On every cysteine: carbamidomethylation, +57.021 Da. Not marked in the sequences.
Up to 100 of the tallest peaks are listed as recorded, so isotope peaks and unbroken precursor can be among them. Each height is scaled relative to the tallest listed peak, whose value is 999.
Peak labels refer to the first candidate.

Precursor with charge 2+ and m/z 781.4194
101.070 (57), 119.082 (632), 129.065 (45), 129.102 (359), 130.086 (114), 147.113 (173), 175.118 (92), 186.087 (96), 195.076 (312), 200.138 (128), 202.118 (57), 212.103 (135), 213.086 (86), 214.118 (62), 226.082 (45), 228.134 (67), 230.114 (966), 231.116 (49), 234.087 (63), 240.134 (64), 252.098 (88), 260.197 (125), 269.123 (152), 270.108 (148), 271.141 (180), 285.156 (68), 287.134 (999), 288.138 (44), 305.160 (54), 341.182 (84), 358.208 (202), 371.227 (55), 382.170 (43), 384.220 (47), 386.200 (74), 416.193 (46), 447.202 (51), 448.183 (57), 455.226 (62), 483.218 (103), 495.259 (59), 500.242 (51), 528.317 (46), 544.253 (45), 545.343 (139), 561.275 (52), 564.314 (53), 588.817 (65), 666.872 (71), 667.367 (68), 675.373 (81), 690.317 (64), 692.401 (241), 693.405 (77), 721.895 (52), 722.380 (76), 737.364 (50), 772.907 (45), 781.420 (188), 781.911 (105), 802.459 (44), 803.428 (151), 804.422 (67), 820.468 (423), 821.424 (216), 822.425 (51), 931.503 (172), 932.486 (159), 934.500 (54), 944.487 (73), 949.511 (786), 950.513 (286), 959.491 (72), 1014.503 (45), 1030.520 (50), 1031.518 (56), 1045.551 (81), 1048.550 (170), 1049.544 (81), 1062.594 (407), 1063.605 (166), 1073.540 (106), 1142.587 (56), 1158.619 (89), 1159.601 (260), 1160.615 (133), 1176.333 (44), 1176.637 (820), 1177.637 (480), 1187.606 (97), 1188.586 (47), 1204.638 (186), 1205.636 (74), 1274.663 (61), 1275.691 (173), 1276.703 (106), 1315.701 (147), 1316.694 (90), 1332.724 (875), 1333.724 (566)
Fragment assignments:
  147.113 y1
  260.197 y2
  545.343 y4
  692.401 y5
  820.468 y6
  949.511 y7
  1062.594 y8
  1176.637 y9
  588.817 y9++
  1275.691 y10
  1332.724 y11
  666.872 y11++
  230.114 b2
  287.134 b3
  386.200 b4
  500.242 b5
  129.102 y1-H2O
  130.086 y1-NH3
  371.227 y3-H2O
  528.317 y4-NH3
  675.373 y5-NH3
  802.459 y6-H2O
  803.428 y6-NH3
  931.503 y7-H2O
  932.486 y7-NH3
  1158.619 y9-H2O
  1159.601 y9-NH3
  1315.701 y11-NH3
  721.895 y12-H2O++
  722.380 y12-NH3++
  212.103 b2-H2O
  213.086 b2-NH3
  269.123 b3-H2O
  270.108 b3-NH3
  483.218 b5-NH3
  202.118 a2
  358.208 a4
  772.907 parent-NH3++
  781.420 parent++
  186.087 int. QG
  200.138 int. NI-CO
  214.118 int. VN
  228.134 int. NI
  271.141 int. GVN
  285.156 int. QGV
  561.275 int. EQFR
  101.070 immonium Q
  231.116 b2 isotope
  288.138 b3 isotope
  693.405 y5 isotope
  950.513 y7 isotope
  1063.605 y8 isotope
  1177.637 y9 isotope
  1276.703 y10 isotope
  1316.694 y11-NH3 isotope
  1333.724 y11 isotope
Putative IDs:
- TQGVNIEQFRELK | 99%
PTMs: none | Calculated mass: 1560.8260 Da | Error: -1.1 ppm | Measured neutral mass: 1560.824 Da | Residues whose order the peaks leave open: T1-Q2, R10-E11

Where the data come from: Experimental condition: run type: standard. Precursor fragmentation: HCD. The sample consists of synthetic peptides.